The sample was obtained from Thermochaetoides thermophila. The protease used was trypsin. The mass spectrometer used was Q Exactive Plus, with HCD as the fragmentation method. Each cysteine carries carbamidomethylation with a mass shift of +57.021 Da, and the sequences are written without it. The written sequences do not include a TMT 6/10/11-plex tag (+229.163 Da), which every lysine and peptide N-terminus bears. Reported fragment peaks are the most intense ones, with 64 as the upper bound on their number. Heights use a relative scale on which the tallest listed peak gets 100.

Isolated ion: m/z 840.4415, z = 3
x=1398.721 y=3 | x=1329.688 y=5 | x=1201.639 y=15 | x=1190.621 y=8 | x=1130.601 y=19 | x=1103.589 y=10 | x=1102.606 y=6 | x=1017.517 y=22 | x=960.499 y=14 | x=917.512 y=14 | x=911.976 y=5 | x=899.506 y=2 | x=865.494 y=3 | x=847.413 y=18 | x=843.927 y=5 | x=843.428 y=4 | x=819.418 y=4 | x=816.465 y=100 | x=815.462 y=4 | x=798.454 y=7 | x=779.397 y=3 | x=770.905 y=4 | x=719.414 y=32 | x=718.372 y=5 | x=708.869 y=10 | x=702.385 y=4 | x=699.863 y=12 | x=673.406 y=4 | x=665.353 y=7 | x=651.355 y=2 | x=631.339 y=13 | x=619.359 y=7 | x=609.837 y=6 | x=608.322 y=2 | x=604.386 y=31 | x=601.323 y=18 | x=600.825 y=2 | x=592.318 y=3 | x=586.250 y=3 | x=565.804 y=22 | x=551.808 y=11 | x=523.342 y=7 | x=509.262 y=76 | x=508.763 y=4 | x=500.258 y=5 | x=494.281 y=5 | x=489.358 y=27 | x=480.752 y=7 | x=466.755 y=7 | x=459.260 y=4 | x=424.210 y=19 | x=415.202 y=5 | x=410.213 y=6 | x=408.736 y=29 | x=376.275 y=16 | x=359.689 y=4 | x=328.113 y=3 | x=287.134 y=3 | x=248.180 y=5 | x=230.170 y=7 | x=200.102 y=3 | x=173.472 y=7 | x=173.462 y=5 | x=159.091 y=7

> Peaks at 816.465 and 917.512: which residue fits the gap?
The residue mass of threonine (T) is 101.048, which matches the gap of 101.047.

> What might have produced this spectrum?
- TYHSEIGIAQSWTPN[+0.9840]DLK (prob. 99%)

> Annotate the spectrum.
159.091 -> imm. W, 200.102 -> int AQ, 230.170 -> cleaved tag, 287.134 -> int AQS, 328.113 -> int PN[+0.9840]D, 359.689 -> b4++, 376.275 -> y1, 408.736 -> y5++, 415.202 -> b5-H2O++, 424.210 -> b5++, 459.260 -> y6++, 480.752 -> b6++, 489.358 -> y2, 494.281 -> b2, 500.258 -> b7-H2O++, 509.262 -> b7++, 565.804 -> b8++, 592.318 -> b9-H2O++, 601.323 -> b9++, 604.386 -> y3, 631.339 -> b3, 665.353 -> b10++, 699.863 -> b11-H2O++, 702.385 -> y4-NH3, 708.869 -> b11++, 718.372 -> b4, 719.414 -> y4, 798.454 -> y5-H2O, 816.465 -> y5, 819.418 -> a5, 843.428 -> b13-H2O++, 843.927 -> b13-H2O++ M+1, 847.413 -> b5, 899.506 -> y6-H2O, 917.512 -> y6, 960.499 -> b6, 1017.517 -> b7, 1102.606 -> a8, 1103.589 -> y7, 1130.601 -> b8, 1190.621 -> y8, 1201.639 -> b9, 1329.688 -> b10, 1398.721 -> b11-H2O

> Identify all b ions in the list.
b2, b3, b4, b5, b6, b7, b8, b9, b10 and b11.

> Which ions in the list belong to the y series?
y1, y2, y3, y4, y5, y6, y7 and y8.